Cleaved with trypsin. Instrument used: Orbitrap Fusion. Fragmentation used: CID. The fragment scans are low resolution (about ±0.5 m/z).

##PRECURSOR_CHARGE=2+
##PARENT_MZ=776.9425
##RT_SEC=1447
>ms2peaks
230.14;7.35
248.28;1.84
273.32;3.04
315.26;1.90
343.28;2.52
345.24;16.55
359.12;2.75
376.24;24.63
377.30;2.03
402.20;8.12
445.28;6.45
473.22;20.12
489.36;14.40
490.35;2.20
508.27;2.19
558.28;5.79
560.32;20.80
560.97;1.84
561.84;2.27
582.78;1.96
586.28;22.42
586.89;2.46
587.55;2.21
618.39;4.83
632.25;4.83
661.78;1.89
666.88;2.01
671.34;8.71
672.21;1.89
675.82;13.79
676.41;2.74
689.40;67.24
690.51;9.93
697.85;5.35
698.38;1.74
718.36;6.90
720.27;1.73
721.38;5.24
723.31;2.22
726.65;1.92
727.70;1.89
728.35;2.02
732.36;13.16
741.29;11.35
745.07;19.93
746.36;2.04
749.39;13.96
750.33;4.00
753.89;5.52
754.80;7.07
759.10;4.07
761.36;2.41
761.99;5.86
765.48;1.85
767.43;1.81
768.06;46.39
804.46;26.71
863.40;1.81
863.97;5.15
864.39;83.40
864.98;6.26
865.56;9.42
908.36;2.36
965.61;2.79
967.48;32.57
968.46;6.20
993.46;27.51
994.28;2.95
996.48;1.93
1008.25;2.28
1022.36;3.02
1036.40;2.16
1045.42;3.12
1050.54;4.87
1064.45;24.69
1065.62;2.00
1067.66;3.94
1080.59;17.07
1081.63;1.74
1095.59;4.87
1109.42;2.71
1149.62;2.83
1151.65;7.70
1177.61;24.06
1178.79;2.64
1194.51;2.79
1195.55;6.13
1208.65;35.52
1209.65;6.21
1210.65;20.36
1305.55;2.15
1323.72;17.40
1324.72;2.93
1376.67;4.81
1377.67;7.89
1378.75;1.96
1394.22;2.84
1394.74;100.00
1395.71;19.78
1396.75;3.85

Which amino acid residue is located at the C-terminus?
It is lysine (K).

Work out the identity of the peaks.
{"376.24": "y1 +K(tmt)", "489.36": "y2 +L", "560.32": "y3 +A", "689.40": "y4 +E", "804.46": "y5 +D", "967.48": "y6 +Y", "1080.59": "y7 +L", "1151.65": "y8 +A", "1208.65": "y9 +G", "345.24": "b1 +(tmt)-D", "402.20": "b2 +G", "473.22": "b3 +A", "586.28": "b4 +L", "749.39": "b5 +Y", "864.39": "b6 +D", "993.46": "b7 +E", "1064.45": "b8 +A", "1177.61": "b9 +L", "671.34": "y4-H2O", "732.36": "b5-NH3", "445.28": "a3", "558.28": "a4", "721.38": "a5", "768.06": "prec-H2O++", "377.30": "y1 iso1", "490.35": "y2 iso1", "672.21": "y4-H2O iso1", "690.51": "y4 iso1", "750.33": "b5 iso1", "968.46": "y6 iso1", "994.28": "b7 iso1", "1065.62": "b8 iso1", "1081.63": "y7 iso1", "1178.79": "b9 iso1", "1209.65": "y9 iso1"}

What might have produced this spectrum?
{"(tmt)-DGALYDEALK(tmt)": 0.99}